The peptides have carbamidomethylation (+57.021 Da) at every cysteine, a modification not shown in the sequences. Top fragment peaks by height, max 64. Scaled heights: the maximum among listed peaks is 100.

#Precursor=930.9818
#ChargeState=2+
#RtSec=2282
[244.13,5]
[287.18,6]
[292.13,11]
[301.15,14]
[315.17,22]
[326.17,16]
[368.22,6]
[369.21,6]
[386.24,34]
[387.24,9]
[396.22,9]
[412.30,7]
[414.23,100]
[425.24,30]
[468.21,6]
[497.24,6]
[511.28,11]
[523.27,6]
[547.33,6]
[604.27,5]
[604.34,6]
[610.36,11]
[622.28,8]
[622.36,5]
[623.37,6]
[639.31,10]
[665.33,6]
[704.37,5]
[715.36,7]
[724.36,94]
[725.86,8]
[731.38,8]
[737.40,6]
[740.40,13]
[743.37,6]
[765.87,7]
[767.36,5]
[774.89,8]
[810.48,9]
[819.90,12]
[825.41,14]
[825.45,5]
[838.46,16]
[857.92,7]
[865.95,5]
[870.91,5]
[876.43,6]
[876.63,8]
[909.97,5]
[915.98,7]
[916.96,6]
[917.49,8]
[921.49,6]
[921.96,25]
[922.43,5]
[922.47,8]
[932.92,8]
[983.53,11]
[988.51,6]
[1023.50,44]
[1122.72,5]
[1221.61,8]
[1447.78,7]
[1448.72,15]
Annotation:
| m/z | ion |
|---|---|
| 639.31 | y5 |
| 825.41 | y7 |
| 1023.50 | y9 |
| 724.36 | y13++ |
| 315.17 | b4 |
| 414.23 | b5 |
| 511.28 | b6 |
| 610.36 | b7 |
| 838.46 | b9 |
| 622.28 | y5-NH3 |
| 715.36 | y13-H2O++ |
| 396.22 | b5-H2O |
| 917.49 | b10-H2O |
| 386.24 | a5 |
| 922.47 | parent-NH3++ |
| 301.15 | int(SGGV) |
| 326.17 | int(PVE) |
| 425.24 | int(VPVE) |
Best match: LSGGVPVEVPTSVETDFK
Confidence: good, 90%
Other contenders: none in contention
Modified residues: none
Formula: C83H133N19O29
Precursor mass error: -1.4 ppm
Bonds covered: 7 of 17
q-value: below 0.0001
Neutral mass: 1859.949 Da

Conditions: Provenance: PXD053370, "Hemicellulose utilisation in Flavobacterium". Sample: Flavobacterium sp. F52. Conditions of this sample: strain: DSM2064 (UW101); material: whole cells; medium: minimal A medium with glucose. The protease used was trypsin. Data acquired on Orbitrap Fusion.